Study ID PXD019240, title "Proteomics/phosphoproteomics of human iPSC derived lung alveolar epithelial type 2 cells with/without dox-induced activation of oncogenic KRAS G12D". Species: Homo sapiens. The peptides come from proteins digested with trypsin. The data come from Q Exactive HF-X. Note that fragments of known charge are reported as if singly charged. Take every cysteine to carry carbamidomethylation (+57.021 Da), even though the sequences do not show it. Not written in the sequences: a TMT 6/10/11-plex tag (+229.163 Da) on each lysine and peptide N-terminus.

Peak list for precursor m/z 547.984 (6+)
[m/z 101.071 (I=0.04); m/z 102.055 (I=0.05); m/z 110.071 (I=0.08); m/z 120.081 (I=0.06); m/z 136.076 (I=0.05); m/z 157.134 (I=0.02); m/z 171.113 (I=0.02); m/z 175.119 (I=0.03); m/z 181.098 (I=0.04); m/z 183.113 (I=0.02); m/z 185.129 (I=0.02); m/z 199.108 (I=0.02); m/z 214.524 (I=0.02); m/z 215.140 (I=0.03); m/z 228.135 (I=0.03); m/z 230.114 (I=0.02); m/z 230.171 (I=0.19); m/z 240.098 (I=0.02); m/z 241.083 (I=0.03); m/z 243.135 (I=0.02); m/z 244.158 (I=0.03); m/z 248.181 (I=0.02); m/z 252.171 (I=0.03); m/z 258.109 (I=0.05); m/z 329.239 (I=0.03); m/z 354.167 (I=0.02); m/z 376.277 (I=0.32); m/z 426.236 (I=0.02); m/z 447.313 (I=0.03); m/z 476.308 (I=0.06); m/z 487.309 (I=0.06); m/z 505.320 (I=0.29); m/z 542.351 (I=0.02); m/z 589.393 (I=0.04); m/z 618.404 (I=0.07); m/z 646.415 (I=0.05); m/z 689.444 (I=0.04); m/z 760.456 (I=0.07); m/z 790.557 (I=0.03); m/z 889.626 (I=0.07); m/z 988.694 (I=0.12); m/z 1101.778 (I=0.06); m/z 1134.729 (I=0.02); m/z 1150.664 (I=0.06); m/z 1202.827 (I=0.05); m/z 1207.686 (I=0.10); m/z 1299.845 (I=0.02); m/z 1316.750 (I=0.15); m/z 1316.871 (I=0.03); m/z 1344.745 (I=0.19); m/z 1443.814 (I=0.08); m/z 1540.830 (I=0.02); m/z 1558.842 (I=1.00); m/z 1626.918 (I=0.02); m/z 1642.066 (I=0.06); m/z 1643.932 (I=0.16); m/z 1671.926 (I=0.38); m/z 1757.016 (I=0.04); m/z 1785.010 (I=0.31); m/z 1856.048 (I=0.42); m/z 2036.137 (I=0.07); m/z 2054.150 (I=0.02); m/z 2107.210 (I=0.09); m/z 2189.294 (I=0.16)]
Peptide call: AAGGGSYKGHVDILAPTVQELAALEK 99%
Elemental formula: C139[13C]12H247N34[15N]3O43 | Calculated mass: 3281.8592 Da | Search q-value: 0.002 | Organism: Homo sapiens | Neutral mass: 3281.860 Da | Order not shown by the fragments: A1-K8, P16-T17, V18-A22
Marked peaks:
[m/z 101.071 (I=0.04) "immonium Q"; m/z 102.055 (I=0.05) "immonium E"; m/z 110.071 (I=0.08) "immonium H"; m/z 120.081 (I=0.06) "n/a"; m/z 136.076 (I=0.05) "immonium Y"; m/z 157.134 (I=0.02) "internal LA-CO"; m/z 171.113 (I=0.02) "internal PT-CO"; m/z 175.119 (I=0.03) "n/a"; m/z 181.098 (I=0.04) "internal PT-H2O"; m/z 183.113 (I=0.02) "n/a"; m/z 185.129 (I=0.02) "internal LA"; m/z 199.108 (I=0.02) "internal PT"; m/z 214.524 (I=0.02) "n/a"; m/z 215.140 (I=0.03) "internal EL-CO"; m/z 228.135 (I=0.03) "internal VQ"; m/z 230.114 (I=0.02) "internal QE-CO"; m/z 230.171 (I=0.19) "intact tag"; m/z 240.098 (I=0.02) "internal QE-H2O"; m/z 241.083 (I=0.03) "n/a"; m/z 243.135 (I=0.02) "internal EL"; m/z 244.158 (I=0.03) "y(2)-H2O²⁺"; m/z 248.181 (I=0.02) "n/a"; m/z 252.171 (I=0.03) "n/a"; m/z 258.109 (I=0.05) "internal QE"; m/z 329.239 (I=0.03) "n/a"; m/z 354.167 (I=0.02) "n/a"; m/z 376.277 (I=0.32) "y(1)"; m/z 426.236 (I=0.02) "internal PTVQ"; m/z 447.313 (I=0.03) "n/a"; m/z 476.308 (I=0.06) "n/a"; m/z 487.309 (I=0.06) "y(2)-H2O"; m/z 505.320 (I=0.29) "y(2)"; m/z 542.351 (I=0.02) "n/a"; m/z 589.393 (I=0.04) "n/a"; m/z 618.404 (I=0.07) "y(3)"; m/z 646.415 (I=0.05) "n/a"; m/z 689.444 (I=0.04) "y(4)"; m/z 760.456 (I=0.07) "n/a"; m/z 790.557 (I=0.03) "n/a"; m/z 889.626 (I=0.07) "n/a"; m/z 988.694 (I=0.12) "n/a"; m/z 1101.778 (I=0.06) "n/a"; m/z 1134.729 (I=0.02) "n/a"; m/z 1150.664 (I=0.06) "b(8)"; m/z 1202.827 (I=0.05) "n/a"; m/z 1207.686 (I=0.10) "b(9)"; m/z 1299.845 (I=0.02) "n/a"; m/z 1316.750 (I=0.15) "a(10)"; m/z 1316.871 (I=0.03) "n/a"; m/z 1344.745 (I=0.19) "b(10)"; m/z 1443.814 (I=0.08) "b(11)"; m/z 1540.830 (I=0.02) "b(12)-H2O"; m/z 1558.842 (I=1.00) "b(12)"; m/z 1626.918 (I=0.02) "n/a"; m/z 1642.066 (I=0.06) "n/a"; m/z 1643.932 (I=0.16) "a(13)"; m/z 1671.926 (I=0.38) "b(13)"; m/z 1757.016 (I=0.04) "a(14)"; m/z 1785.010 (I=0.31) "b(14)"; m/z 1856.048 (I=0.42) "b(15)"; m/z 2036.137 (I=0.07) "b(17)-H2O"; m/z 2054.150 (I=0.02) "b(17)"; m/z 2107.210 (I=0.09) "n/a"; m/z 2189.294 (I=0.16) "n/a"]